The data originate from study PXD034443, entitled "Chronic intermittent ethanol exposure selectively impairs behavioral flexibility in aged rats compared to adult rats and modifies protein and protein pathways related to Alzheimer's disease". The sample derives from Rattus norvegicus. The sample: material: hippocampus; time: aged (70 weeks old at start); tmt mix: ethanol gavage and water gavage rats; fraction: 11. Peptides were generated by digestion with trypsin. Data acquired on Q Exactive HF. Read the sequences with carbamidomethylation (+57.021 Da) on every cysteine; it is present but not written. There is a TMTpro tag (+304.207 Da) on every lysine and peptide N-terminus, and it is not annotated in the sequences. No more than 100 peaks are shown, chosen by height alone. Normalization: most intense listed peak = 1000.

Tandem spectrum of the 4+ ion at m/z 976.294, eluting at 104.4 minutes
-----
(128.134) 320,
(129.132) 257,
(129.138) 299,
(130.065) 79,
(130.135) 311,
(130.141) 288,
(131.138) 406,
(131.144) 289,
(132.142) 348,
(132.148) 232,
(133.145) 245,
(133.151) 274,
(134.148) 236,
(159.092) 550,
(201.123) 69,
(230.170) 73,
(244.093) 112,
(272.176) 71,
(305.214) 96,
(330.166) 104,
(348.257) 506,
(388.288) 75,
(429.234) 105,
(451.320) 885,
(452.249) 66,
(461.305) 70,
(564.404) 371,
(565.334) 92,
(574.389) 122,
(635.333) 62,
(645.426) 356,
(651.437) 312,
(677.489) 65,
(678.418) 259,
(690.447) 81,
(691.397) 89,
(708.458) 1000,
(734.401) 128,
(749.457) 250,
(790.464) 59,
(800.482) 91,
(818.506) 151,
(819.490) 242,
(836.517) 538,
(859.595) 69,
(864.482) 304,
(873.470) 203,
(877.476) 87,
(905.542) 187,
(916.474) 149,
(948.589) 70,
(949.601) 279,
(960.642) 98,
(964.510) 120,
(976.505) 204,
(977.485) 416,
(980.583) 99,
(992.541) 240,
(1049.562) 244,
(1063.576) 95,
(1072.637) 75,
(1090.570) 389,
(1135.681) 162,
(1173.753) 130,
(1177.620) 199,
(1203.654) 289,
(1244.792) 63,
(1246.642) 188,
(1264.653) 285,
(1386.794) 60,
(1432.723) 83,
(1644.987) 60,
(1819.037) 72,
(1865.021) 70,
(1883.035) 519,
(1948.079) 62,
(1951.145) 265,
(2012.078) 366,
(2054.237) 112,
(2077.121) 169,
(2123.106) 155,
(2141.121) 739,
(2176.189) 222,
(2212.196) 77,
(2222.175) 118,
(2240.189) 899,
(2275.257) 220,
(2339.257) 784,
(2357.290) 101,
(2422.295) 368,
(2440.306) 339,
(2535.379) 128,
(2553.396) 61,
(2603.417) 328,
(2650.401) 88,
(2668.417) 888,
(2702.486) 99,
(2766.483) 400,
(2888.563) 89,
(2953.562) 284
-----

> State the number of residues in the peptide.
The peptide has 26 residues.

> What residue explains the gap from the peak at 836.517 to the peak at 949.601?
The gap is 113.084, which matches leucine or isoleucine (L/I), residue mass 113.084.

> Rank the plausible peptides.
M(ox)LLADQGQSWKEEVVTIDVWLQGSLK - firm, 99%

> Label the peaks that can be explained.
{"128.134": "tag reporter", "129.132": "tag reporter", "129.138": "tag reporter", "130.135": "tag reporter", "130.141": "tag reporter", "131.138": "tag reporter", "131.144": "tag reporter", "132.142": "tag reporter", "132.148": "tag reporter", "133.145": "tag reporter", "133.151": "tag reporter", "134.148": "tag reporter", "159.092": "Imm-W", "201.123": "internal VT", "244.093": "internal DQ", "305.214": "tag ion", "330.166": "internal TID", "429.234": "internal EVVT", "451.320": "y1", "452.249": "b1", "564.404": "y2", "565.334": "b2", "651.437": "y3", "678.418": "b3", "690.447": "y4-H2O", "691.397": "internal KEE", "708.458": "y4", "749.457": "b4", "790.464": "internal KEEV", "800.482": "b5-CH4SO", "818.506": "y5-H2O", "819.490": "y5-NH3", "836.517": "y5", "864.482": "b5", "877.476": "internal WKEE", "949.601": "y6", "992.541": "b6", "1049.562": "b7", "1135.681": "y7", "1177.620": "b8", "1246.642": "b9-H2O", "1264.653": "b9", "1432.723": "b10-H2O", "1819.037": "b11-CH4SO", "1865.021": "b11-H2O", "1883.035": "b11", "1948.079": "b12-CH4SO", "2012.078": "b12", "2077.121": "b13-CH4SO", "2123.106": "b13-H2O", "2141.121": "b13", "2176.189": "b14-CH4SO", "2212.196": "a14", "2222.175": "b14-H2O", "2240.189": "b14", "2275.257": "b15-CH4SO", "2339.257": "b15", "2422.295": "b16-H2O", "2440.306": "b16", "2535.379": "b17-H2O", "2553.396": "b17", "2650.401": "b18-H2O", "2668.417": "b18", "2953.562": "b20"}